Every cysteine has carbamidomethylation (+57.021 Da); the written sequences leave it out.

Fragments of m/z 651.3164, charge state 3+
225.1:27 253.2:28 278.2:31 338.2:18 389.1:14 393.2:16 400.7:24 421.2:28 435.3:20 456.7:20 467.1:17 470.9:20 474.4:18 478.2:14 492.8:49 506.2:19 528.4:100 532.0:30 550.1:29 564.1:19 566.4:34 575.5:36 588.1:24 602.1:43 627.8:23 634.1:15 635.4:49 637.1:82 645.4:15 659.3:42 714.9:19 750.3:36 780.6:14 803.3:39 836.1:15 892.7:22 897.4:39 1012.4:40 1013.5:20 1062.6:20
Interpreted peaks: y2 (278.2) | y3-NH3 (389.1) | b4 (393.2) | b9++ (470.9) | a5 (478.2) | b5 (506.2) | b10++ (528.4) | y5 (550.1) | y10++ (575.5) | b11++ (602.1) | y17+++ (627.8) | b6 (635.4) | y6 (637.1) | precursor-H2O+++ (645.4) | y12++ (659.3) | y13-H2O++ (714.9) | y7 (750.3) | y14++ (780.6) | b8 (803.3) | y16++ (892.7) | y8 (897.4) | y9 (1012.4) | y9 iso1 (1013.5)
Proposed peptides: {"APSHLEPAHDFISGSQMK": "firm"}
Intensity explained: 65%; Cleavages seen: 12 of 17; From protein: Uncharacterized protein YuaE (yuaE, O32078); Residues: 81-98; Observed mass: 1950.927 Da

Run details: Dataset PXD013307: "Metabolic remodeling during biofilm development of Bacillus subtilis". Sampled organism(s): Bacillus subtilis subsp. subtilis NCIB 3610 = ATCC 6051 = DSM 10. Experimental condition: strain: NCIB 3610; material: pellicle biofilm cells; time: 28 h. Protease for the digest: trypsin. The experiment used HCD for fragmentation. Expect fragment mass errors of up to 0.5 m/z.